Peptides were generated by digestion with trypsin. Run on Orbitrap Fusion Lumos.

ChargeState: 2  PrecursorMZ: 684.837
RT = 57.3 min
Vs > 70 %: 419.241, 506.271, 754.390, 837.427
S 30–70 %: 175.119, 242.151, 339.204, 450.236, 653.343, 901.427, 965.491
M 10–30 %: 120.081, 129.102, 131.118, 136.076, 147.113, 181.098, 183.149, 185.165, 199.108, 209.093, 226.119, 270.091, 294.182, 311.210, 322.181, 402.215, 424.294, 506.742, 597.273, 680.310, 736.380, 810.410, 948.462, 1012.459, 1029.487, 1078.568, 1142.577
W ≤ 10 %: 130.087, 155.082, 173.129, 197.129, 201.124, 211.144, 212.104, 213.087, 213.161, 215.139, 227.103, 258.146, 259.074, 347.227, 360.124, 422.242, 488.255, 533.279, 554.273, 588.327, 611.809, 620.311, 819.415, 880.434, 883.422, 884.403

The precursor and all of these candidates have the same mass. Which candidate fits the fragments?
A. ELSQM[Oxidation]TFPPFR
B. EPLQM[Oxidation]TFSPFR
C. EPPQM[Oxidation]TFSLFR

Candidate B. Matched b and y ion counts: 4 for A, 10 for B and 5 for C.

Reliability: 99%
Fragment matches: immonium F (120.081), y1 (175.119), PL-CO internal (183.149), a2 (199.108), b2-H2O (209.093), PL internal (211.144), b2 (227.103), LQ internal (242.151), PLQ internal (339.204), y3-NH3 (402.215), y3 (419.241), b4-H2O (450.236), y4 (506.271), b5-H2O (597.273), y10-NH3++ (611.809), y10++ (620.311), y5 (653.343), y6-H2O (736.380), y6 (754.390), y7-CH4SO (837.427), y7-H2O (883.422), y7-NH3 (884.403), y7 (901.427), y8-CH4SO (965.491), y8-NH3 (1012.459), y8 (1029.487), y9-CH4SO (1078.568), y9 (1142.577)